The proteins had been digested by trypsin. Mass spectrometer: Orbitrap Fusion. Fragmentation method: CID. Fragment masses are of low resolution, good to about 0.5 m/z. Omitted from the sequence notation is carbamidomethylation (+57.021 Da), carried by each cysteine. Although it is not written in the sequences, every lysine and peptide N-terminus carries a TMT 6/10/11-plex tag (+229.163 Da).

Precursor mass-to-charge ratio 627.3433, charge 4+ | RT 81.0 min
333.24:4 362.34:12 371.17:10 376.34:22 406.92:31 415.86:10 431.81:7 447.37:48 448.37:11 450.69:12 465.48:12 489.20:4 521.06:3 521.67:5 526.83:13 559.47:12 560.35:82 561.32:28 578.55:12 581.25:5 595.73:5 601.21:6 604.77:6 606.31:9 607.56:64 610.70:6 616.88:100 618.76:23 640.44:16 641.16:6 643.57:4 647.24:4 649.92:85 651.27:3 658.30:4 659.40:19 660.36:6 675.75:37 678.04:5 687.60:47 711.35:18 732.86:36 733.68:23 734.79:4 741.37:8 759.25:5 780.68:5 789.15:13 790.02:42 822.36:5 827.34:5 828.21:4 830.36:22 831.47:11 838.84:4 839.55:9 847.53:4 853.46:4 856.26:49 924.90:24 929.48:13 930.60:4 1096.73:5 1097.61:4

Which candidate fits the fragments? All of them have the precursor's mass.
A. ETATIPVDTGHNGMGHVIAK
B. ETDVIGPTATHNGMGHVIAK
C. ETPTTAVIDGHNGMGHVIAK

The answer is ETPTTAVIDGHNGMGHVIAK, option C. Counting the matched b and y ions gives 19 for A, 21 for B and 29 for C.

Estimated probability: 99%
Peak labels:
376.34 → y(1)
447.37 → y(2)
560.35 → y(3)
659.40 → y(4)
853.46 → y(6)
578.55 → y(9)²⁺
675.75 → y(11)²⁺
450.69 → y(11)³⁺
732.86 → y(12)²⁺
526.83 → y(13)³⁺
838.84 → y(14)²⁺
658.30 → b(4)
759.25 → b(5)
830.36 → b(6)
415.86 → b(6)²⁺
929.48 → b(7)
607.56 → b(10)²⁺
827.34 → b(14)²⁺
856.26 → b(15)²⁺
649.92 → b(17)³⁺
687.60 → b(18)³⁺
741.37 → b(5)-H2O
616.88 → b(16)³⁺ or y(16)³⁺
924.90 → y(16)²⁺ or b(16)²⁺
448.37 → y(2) isotope
561.32 → y(3) isotope
660.36 → y(4) isotope
831.47 → b(6) isotope
930.60 → b(7) isotope